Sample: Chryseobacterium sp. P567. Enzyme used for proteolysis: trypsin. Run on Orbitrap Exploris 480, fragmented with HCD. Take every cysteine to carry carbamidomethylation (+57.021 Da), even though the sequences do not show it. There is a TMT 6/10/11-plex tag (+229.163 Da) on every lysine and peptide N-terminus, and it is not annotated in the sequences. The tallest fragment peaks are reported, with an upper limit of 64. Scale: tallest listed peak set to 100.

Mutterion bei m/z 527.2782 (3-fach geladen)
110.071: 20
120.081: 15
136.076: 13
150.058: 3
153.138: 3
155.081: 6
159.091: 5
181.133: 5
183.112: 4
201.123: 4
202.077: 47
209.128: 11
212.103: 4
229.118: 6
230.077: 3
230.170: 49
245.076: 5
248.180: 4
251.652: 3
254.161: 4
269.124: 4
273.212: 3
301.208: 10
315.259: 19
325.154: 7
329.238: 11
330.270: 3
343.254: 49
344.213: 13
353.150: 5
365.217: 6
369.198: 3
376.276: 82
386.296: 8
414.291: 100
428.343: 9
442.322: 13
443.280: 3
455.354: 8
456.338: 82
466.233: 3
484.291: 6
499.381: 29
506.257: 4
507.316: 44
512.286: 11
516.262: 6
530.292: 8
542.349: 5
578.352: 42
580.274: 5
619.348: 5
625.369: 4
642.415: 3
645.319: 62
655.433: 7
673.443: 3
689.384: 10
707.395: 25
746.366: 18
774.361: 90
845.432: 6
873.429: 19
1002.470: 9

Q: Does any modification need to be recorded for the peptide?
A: No modifications to list.

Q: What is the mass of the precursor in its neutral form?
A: 1578.813 Da. Working: subtract the proton mass 1.00728 from the m/z, then multiply by 3.

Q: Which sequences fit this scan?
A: NWDEVEAMK
Conf.: 99%
Close rivals: none

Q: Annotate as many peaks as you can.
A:
159.091: Imm-W
230.170: whole tag
254.161: y2^2+
344.213: b1
376.276: y1
507.316: y2
512.286: b2-H2O
530.292: b2
578.352: y3
645.319: b3
689.384: y4-H2O
707.395: y4
746.366: a4
774.361: b4
845.432: a5
873.429: b5
1002.470: b6

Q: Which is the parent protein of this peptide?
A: SDR family oxidoreductase (EU348_19915, A0A411DSG8, Chryseobacterium indologenes), residues 77 to 85 (shared; other genes: 3).

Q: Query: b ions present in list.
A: b1, b2, b3, b4, b5 and b6.

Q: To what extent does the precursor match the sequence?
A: Taking 527.2779 as the calculated m/z, the error equals +0.6 ppm.